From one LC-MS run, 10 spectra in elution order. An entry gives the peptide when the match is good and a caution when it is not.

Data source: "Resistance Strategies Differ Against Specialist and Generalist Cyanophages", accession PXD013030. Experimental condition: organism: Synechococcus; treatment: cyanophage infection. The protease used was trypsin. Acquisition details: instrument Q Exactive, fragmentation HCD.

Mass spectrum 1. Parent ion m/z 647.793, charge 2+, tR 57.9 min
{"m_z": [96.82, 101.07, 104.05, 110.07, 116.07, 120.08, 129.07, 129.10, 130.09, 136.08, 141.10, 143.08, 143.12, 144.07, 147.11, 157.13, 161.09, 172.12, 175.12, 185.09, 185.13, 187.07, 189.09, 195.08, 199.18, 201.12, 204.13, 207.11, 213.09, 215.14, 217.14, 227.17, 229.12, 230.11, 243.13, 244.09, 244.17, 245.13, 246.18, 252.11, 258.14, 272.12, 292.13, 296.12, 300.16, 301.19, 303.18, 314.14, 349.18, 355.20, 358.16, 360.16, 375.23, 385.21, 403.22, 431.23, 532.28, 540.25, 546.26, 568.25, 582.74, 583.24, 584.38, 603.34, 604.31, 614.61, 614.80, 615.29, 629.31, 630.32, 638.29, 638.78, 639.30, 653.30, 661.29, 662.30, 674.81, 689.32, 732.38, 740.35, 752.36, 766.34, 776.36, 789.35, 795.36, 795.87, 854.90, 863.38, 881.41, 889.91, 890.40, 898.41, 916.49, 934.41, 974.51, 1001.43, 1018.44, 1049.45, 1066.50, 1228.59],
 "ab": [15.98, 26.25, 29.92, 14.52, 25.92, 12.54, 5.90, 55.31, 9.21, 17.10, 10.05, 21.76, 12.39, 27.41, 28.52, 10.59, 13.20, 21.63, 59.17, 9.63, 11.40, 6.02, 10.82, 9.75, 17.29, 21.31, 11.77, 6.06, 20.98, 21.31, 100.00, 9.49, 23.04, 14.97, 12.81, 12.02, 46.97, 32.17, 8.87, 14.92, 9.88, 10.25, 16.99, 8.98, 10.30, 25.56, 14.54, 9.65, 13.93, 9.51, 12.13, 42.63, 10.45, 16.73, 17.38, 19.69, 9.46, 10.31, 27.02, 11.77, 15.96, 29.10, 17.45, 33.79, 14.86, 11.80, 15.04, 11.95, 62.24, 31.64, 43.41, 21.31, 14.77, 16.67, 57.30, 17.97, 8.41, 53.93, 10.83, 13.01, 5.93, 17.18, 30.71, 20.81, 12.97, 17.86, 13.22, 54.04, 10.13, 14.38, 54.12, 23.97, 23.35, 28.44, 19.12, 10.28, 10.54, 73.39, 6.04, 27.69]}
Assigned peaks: 175.12 [y1], 349.18 [y3], 689.32 [y6], 776.36 [y7], 863.38 [y8], 934.41 [y9], 1049.45 [y10], 245.13 [b2], 360.16 [b3], 217.14 [a2], 638.29 [prec-H2O^2], 638.78 [prec-NH3^2], 272.12 [int SSP], 300.16 [int LDA], 101.07 [Q immonium], 104.05 [M immonium]
Call: MLDASSPQDSSR via the M+1 peak - 99%
Monoisotopic mass: 1292.5667 Da
Explained intensity: 30%
Neutral mass: 1293.571 Da (M+1 peak)
Order not shown by the fragments: M1-L2, P7-D9

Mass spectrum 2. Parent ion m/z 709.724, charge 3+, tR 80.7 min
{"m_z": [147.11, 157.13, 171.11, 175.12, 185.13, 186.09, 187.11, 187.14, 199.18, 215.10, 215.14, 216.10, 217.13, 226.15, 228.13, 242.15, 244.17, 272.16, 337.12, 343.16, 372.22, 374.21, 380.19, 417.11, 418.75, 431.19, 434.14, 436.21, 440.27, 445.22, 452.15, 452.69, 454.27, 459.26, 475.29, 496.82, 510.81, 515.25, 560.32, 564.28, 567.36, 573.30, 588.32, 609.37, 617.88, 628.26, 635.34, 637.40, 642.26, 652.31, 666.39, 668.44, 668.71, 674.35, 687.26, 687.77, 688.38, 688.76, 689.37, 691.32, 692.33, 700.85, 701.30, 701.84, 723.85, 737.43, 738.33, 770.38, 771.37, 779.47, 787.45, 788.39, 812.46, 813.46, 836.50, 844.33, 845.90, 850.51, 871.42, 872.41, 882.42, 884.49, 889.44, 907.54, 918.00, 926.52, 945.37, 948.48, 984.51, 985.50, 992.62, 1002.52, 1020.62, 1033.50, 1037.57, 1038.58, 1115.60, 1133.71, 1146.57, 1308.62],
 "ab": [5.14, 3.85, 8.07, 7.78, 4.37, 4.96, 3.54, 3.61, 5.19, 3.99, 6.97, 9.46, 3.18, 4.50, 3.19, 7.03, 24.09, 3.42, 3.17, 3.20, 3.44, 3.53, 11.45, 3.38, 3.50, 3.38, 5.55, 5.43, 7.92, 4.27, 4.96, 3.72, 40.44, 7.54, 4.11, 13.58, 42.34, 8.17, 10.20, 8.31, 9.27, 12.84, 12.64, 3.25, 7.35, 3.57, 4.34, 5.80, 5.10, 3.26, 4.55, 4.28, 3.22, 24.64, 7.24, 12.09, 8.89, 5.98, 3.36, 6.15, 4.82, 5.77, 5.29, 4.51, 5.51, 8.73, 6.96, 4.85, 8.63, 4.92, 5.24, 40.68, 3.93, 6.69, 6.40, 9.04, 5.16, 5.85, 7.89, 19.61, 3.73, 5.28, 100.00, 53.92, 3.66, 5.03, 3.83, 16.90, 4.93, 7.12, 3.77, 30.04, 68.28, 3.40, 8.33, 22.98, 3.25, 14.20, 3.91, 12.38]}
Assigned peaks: 147.11 [y1], 244.17 [y2], 372.22 [y3], 459.26 [y4], 573.30 [y5], 674.35 [y6], 788.39 [y7], 889.44 [y8], 445.22 [y8^2], 1002.52 [y9], 1115.60 [y10], 171.11 [b2], 242.15 [b3], 813.46 [b8], 226.15 [y2-H2O], 770.38 [y7-H2O], 771.37 [y7-NH3], 871.42 [y8-H2O], 872.41 [y8-NH3], 436.21 [y8-H2O^2], 984.51 [y9-H2O], 985.50 [y9-NH3], 431.19 [int TNTN]
Call: AVAIMK[+57.0215]AAAGALITNTNSQPK - 30% or AVAIM[+57.0215]KAAAGALITNTNSQPK - 30% or [+57.0215]-AVAIMKAAAGALITNTNSQPK - 5%
The fragments leave the site open.
Neutral mass: 2126.150 Da

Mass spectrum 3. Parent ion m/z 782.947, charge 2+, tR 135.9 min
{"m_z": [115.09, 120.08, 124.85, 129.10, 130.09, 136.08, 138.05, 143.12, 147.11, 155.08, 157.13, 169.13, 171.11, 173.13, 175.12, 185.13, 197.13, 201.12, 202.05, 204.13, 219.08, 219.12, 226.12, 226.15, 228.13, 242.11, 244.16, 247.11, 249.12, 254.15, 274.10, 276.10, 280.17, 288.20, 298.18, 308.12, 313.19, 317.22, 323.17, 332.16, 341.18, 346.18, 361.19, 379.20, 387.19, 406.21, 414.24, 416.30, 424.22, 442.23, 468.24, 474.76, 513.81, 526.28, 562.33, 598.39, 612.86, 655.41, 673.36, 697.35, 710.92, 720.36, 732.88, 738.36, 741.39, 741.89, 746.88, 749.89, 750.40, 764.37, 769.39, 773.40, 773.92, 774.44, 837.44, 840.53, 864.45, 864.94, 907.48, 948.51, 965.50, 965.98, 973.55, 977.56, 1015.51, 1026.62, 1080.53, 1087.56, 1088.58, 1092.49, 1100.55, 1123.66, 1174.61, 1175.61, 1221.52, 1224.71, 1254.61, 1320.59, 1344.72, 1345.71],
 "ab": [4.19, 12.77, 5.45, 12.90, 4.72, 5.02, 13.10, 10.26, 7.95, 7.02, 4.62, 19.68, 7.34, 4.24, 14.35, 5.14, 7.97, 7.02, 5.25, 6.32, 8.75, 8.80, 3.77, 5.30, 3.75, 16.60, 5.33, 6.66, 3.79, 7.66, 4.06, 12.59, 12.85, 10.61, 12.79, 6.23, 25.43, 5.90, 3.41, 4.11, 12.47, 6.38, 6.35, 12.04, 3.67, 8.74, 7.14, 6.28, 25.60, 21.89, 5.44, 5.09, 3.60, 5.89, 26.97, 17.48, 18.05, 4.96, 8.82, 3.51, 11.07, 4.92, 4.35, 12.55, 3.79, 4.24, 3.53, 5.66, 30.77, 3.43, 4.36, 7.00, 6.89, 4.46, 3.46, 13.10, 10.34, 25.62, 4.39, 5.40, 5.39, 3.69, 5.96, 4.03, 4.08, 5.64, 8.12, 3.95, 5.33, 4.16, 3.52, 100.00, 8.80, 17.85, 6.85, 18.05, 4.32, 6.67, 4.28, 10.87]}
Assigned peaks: 147.11 [y1], 317.22 [y3], 598.39 [y6], 840.53 [y8], 1026.62 [y9], 513.81 [y9^2], 1123.66 [y10], 562.33 [y10^2], 1224.71 [y11], 612.86 [y11^2], 710.92 [y13^2], 242.11 [b3], 341.18 [b4], 442.23 [b5], 129.10 [y1-H2O], 130.09 [y1-NH3], 323.17 [b4-H2O], 424.22 [b5-H2O], 764.37 [b8-H2O], 313.19 [a4], 774.44 [prec-NH3^2], 254.15 [int GPV], 280.17 [int PVT-H2O], 298.18 [int PVT], 526.28 [int PWGK[+57.0215]]
Call: SGPVTPWGK[+57.0215]PALGLK - 70%
Neutral mass: 1563.879 Da

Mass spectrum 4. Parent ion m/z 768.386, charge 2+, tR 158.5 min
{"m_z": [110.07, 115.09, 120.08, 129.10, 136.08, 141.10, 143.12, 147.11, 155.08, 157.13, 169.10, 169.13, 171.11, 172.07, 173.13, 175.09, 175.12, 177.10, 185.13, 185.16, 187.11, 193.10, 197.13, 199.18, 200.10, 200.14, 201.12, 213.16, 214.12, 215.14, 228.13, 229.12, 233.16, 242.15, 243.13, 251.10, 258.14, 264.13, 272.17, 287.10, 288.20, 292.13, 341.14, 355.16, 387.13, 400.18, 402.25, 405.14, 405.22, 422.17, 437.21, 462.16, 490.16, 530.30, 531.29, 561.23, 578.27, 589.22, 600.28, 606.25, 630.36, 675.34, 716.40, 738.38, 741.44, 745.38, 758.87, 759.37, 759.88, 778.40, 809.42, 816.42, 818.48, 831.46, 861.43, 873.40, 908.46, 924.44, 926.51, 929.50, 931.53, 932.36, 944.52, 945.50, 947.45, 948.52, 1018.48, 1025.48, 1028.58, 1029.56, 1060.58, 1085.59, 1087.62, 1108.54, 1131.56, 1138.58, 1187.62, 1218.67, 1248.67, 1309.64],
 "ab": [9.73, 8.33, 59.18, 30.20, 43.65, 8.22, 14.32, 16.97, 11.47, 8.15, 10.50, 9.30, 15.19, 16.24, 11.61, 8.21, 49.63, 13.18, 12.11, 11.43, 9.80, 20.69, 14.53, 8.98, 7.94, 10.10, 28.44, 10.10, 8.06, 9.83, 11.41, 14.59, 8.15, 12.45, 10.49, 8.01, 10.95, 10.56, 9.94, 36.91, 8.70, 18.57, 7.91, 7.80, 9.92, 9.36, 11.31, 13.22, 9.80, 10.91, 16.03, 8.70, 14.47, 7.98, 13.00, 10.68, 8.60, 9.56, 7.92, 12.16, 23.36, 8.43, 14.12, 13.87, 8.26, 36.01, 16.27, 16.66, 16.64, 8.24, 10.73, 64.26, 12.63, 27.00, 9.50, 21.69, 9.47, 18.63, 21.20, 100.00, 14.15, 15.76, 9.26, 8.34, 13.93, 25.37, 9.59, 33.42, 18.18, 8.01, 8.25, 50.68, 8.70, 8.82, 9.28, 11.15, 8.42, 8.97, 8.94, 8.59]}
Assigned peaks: 175.12 [y1], 402.25 [y3], 531.29 [y4], 630.36 [y5], 745.38 [y6], 816.42 [y7], 929.50 [y8], 1028.58 [y9], 1085.59 [y10], 172.07 [b2], 287.10 [b3], 606.25 [b6], 490.16 [b5-NH3], 589.22 [b6-NH3], 758.87 [prec-H2O^2], 759.37 [prec-NH3^2], 136.08 [Y immonium]
Call: GNDYGVLADVELNR via the M+1 peak - 90%
Monoisotopic mass: 1533.7423 Da
Explained intensity: 33%
Neutral mass: 1534.757 Da (M+1 peak)
Order not shown by the fragments: G1-N2, L12-N13

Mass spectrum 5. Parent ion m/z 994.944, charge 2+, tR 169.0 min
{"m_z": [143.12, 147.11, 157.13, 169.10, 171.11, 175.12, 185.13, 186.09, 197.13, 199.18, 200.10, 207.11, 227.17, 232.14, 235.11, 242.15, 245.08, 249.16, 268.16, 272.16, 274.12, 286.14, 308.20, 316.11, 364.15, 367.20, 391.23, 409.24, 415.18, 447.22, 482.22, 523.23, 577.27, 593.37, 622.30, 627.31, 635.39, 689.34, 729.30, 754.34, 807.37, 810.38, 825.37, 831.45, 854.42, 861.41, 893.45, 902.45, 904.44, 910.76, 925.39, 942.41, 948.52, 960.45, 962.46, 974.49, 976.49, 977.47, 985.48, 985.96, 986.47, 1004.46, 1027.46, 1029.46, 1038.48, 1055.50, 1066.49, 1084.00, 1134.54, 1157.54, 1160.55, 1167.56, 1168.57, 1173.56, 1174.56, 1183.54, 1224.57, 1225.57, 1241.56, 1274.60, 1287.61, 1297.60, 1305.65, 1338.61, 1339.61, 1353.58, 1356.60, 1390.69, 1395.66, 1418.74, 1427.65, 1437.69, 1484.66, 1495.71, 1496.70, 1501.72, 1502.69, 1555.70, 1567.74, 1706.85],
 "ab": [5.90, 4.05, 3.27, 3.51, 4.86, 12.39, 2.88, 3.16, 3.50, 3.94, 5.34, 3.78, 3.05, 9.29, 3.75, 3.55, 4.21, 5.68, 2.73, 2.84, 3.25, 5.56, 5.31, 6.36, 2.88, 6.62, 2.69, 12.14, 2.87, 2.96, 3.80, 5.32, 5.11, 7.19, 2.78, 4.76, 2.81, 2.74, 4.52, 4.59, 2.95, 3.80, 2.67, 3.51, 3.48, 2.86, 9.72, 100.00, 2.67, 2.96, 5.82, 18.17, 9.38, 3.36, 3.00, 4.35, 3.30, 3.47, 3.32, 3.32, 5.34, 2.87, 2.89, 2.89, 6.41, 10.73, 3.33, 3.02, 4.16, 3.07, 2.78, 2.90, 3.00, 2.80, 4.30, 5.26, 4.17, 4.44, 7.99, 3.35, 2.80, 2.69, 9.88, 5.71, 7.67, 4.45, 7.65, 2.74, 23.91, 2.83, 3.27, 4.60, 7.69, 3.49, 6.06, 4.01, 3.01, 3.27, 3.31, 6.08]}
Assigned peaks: 175.12 [y1], 232.14 [y2], 523.23 [y5], 622.30 [y6], 810.38 [y8], 1038.48 [y10], 1224.57 [y11], 1338.61 [y12], 235.11 [b2], 364.15 [b3], 861.41 [y9-CH4SO], 974.49 [y10-CH4SO], 1274.60 [y12-CH4SO], 207.11 [a2], 1225.57 [y11 iso1], 1339.61 [y12 iso1]
Call: AYEEGVNWLDSTVSGM[+15.9949]GR via the M+2 peak - 75% or AYEEGVN[+0.9840]WLDSTVSGM[+15.9949]GR via the M+1 peak - 10%
Deamidation and a 13C precursor both add about 1 Da.
Neutral mass: 1987.873 Da (M+2 peak)

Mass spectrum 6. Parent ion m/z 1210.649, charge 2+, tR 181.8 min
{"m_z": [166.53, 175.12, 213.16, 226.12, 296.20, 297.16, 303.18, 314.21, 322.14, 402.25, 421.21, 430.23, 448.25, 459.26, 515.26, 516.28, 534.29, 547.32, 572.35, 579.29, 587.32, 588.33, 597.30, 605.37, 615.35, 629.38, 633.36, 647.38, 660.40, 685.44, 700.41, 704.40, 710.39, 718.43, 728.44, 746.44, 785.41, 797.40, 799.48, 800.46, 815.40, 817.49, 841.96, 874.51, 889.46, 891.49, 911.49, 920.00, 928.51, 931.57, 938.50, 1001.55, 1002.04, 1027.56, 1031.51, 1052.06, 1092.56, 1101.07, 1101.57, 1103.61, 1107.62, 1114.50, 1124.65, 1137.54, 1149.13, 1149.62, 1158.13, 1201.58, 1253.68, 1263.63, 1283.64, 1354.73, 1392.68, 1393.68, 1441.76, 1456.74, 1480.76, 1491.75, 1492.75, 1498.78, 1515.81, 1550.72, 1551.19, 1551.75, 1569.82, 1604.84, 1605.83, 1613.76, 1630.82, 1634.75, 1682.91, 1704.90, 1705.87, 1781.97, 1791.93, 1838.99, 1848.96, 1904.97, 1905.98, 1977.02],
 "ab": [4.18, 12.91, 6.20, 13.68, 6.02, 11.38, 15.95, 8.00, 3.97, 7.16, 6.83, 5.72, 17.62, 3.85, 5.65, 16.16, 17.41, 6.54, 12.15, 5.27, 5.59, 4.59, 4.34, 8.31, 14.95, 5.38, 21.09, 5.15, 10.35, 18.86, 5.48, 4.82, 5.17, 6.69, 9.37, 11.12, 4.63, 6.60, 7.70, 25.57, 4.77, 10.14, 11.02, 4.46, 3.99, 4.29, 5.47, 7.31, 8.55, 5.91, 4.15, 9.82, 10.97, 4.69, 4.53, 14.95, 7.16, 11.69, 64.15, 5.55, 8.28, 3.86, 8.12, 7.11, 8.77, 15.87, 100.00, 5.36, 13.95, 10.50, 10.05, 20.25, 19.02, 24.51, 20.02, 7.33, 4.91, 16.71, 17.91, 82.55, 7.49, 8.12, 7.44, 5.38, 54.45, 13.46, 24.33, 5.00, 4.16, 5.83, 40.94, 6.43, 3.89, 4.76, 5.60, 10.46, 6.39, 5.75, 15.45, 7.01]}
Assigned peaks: 175.12 [y1], 303.18 [y3], 402.25 [y4], 572.35 [y6], 685.44 [y7], 800.46 [y8], 213.16 [b2], 314.21 [b3], 534.29 [b5], 633.36 [b6], 746.44 [b7], 817.49 [b8], 874.51 [b9], 1848.96 [b17], 1905.98 [b18], 911.49 [y9-NH3], 296.20 [b3-H2O], 459.26 [b4-H2O], 516.28 [b5-H2O], 615.35 [b6-H2O], 728.44 [b7-H2O], 605.37 [a6], 322.14 [int TYG], 421.21 [int VTYG]
Call: LVTYGVLAGSTEM[+57.0215]IQDIGLVGAR - 60% or LVTYGVLAGSTE[+57.0215]MIQDIGLVGAR - 15%
The fragments leave the site open.
Neutral mass: 2419.283 Da

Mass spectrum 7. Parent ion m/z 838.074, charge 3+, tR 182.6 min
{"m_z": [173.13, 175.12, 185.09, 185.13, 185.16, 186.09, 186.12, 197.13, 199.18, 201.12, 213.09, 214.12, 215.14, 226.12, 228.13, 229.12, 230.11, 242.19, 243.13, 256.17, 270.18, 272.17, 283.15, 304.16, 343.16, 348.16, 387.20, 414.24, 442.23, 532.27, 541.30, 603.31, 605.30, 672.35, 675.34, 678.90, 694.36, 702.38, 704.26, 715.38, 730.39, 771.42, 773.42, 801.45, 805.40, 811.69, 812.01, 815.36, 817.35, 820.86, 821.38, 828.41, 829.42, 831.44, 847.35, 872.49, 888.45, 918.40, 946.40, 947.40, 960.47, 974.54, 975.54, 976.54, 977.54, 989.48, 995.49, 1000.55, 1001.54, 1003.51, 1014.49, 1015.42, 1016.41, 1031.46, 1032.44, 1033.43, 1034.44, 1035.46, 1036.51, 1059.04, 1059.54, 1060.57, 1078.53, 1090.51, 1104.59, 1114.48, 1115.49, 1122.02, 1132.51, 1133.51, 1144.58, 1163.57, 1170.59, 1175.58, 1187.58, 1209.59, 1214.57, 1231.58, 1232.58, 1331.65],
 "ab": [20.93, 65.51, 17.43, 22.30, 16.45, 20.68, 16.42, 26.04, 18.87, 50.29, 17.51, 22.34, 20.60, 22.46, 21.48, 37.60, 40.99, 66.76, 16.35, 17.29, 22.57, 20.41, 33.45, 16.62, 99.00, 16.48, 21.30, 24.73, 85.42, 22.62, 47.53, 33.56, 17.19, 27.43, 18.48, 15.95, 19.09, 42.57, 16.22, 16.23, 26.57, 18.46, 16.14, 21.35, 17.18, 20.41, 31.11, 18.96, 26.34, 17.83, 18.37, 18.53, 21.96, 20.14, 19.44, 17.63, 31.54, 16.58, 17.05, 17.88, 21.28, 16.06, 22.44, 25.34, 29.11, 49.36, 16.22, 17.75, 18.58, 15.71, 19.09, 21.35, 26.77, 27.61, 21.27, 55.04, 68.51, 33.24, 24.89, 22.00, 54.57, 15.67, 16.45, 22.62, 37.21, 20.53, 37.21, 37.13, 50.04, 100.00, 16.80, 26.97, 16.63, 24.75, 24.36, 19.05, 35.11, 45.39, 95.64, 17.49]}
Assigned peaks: 532.27 [y6], 603.31 [y7], 702.38 [y8], 801.45 [y9], 872.49 [y10], 1001.54 [y11], 1122.02 [y21^2], 270.18 [b2], 820.86 [b13^2], 1090.51 [b20^2], 201.12 [y2-NH3], 242.19 [a2]
Call: [+57.0215]-VLTDERPM[+15.9949]ADYFEAVVAAGADAK - 35%
Neutral mass: 2511.200 Da

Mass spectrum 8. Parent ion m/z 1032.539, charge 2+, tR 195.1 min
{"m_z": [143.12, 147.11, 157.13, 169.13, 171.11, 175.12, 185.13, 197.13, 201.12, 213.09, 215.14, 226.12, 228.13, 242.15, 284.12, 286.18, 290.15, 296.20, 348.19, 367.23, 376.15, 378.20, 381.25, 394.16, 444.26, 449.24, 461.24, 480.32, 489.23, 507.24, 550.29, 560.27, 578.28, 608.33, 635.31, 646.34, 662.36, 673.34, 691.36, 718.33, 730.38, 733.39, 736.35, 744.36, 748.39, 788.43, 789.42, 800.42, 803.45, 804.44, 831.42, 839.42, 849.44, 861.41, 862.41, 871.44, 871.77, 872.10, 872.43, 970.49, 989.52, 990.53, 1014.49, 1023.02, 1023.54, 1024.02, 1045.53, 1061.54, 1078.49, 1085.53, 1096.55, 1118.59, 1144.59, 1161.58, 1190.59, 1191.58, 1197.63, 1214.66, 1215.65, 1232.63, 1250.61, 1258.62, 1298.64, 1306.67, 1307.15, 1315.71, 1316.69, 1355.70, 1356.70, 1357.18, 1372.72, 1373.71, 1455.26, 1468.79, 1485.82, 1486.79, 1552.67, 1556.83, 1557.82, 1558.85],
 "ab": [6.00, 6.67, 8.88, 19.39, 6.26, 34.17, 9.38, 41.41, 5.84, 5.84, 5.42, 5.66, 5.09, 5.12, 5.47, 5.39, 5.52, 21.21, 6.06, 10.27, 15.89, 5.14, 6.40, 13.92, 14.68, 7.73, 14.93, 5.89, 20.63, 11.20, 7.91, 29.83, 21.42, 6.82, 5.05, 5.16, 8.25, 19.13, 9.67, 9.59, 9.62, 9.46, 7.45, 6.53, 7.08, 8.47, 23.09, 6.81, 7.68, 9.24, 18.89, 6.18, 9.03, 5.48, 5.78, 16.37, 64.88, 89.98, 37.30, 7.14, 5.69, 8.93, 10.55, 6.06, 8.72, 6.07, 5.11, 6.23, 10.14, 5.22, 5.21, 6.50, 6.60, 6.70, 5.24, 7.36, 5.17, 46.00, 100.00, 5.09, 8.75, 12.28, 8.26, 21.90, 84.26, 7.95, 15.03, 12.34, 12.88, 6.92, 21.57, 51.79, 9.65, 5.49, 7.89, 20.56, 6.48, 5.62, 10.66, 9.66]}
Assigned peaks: 147.11 [y1], 662.36 [y6], 733.39 [y7], 804.44 [y8], 990.53 [y10], 1118.59 [y12], 1215.65 [y13], 608.33 [y13^2], 1316.69 [y14], 1373.71 [y15], 1486.79 [y16], 1557.82 [y17], 394.16 [b3], 507.24 [b4], 578.28 [b5], 691.36 [b6], 748.39 [b7], 849.44 [b8], 1161.58 [b12], 1197.63 [y13-H2O], 1355.70 [y15-H2O], 1356.70 [y15-NH3], 1468.79 [y16-H2O], 213.09 [b2-H2O], 376.15 [b3-H2O], 489.23 [b4-H2O], 560.27 [b5-H2O], 673.34 [b6-H2O], 730.38 [b7-H2O], 831.42 [b8-H2O], 550.29 [a5], 1023.54 [prec-H2O^2], 1024.02 [prec-NH3^2], 226.12 [int PGA], 228.13 [int AGV], 242.15 [int ALG], 348.19 [int YLA], 378.20 [int TYL], 449.24 [int TYLA]
Call: ETYLALGTPGASVAAGVN[+0.9840]LMK - 75%
Neutral mass: 2063.063 Da

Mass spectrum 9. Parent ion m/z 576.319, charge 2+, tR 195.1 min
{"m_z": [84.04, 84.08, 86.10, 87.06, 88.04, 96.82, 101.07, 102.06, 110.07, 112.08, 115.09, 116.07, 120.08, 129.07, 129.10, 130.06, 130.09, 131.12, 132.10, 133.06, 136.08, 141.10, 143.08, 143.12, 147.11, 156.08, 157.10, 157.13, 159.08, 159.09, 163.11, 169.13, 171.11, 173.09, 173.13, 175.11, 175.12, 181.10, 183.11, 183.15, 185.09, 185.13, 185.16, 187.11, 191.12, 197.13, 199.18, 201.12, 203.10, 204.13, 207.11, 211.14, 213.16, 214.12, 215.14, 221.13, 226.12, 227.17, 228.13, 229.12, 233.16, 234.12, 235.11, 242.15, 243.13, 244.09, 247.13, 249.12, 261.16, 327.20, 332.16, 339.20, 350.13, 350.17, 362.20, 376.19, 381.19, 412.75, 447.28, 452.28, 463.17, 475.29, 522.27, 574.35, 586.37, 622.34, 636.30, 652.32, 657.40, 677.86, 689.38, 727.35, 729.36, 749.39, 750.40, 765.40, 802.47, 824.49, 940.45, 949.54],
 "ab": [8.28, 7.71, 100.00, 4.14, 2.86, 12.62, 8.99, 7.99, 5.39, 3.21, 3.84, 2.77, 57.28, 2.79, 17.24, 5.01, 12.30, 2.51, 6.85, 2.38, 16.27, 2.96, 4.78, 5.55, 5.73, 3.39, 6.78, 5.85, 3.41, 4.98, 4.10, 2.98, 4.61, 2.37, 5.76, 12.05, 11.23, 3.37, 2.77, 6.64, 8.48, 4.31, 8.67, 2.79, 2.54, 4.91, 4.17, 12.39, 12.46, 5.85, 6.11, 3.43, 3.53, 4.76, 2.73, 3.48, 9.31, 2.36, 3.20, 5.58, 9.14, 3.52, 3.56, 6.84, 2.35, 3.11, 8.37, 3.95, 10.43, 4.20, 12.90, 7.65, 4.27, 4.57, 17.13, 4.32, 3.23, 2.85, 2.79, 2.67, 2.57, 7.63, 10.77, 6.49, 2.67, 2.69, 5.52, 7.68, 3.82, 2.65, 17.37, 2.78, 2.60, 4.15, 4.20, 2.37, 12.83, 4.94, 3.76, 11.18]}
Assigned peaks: no assignments
Call: no reliable match
Neutral mass: 1150.623 Da

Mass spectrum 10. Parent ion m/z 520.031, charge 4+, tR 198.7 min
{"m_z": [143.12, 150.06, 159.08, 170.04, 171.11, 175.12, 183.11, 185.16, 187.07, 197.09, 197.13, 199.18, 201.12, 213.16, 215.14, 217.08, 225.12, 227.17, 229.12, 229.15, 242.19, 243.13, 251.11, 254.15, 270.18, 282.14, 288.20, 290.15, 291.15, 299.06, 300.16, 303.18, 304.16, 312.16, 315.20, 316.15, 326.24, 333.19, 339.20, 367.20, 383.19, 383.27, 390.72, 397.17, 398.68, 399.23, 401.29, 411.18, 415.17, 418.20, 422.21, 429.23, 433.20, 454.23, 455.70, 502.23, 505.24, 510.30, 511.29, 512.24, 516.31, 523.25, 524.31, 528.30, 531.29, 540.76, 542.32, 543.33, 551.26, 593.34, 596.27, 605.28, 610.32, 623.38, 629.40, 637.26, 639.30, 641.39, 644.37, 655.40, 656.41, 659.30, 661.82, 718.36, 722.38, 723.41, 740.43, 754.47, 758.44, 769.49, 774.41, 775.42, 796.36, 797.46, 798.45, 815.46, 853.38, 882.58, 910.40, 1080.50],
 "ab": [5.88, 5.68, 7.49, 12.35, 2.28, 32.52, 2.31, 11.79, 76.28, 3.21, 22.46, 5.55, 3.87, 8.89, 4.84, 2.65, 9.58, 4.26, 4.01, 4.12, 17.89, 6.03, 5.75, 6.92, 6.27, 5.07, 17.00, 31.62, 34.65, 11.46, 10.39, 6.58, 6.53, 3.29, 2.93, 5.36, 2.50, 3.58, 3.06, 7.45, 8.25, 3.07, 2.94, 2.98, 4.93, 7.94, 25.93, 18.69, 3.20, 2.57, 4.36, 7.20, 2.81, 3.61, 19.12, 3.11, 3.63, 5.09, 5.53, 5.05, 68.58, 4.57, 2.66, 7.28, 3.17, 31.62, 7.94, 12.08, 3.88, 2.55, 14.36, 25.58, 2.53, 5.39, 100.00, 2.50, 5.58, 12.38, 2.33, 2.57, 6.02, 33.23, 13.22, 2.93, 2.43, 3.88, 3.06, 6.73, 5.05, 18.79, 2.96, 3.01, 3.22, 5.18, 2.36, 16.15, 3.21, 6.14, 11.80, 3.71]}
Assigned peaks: 175.12 [y1], 433.20 [y3], 659.30 [y5], 796.36 [y6], 398.68 [y6^2], 853.38 [y7], 910.40 [y8], 455.70 [y8^2], 512.24 [y9^2], 1080.50 [y10], 540.76 [y10^2], 605.28 [y11^2], 661.82 [y12^2], 718.36 [y13^2], 213.16 [b2], 326.24 [b3], 542.32 [b5], 641.39 [b6], 754.47 [b7], 596.27 [y11-H2O^2], 524.31 [b5-H2O], 623.38 [b6-H2O], 185.16 [a2], 282.14 [int IEG-H2O], 300.16 [int IEG], 316.15 [int SEV], 429.23 [int ISEV], 543.33 [b5 iso1]
Call: VLISEVLIEGIGGHPEEER via the M+1 peak - 99%
Monoisotopic mass: 2075.0899 Da
Explained intensity: 30%
Neutral mass: 2076.095 Da (M+1 peak)
Order not shown by the fragments: V1-L2, S4-E5, P15-E16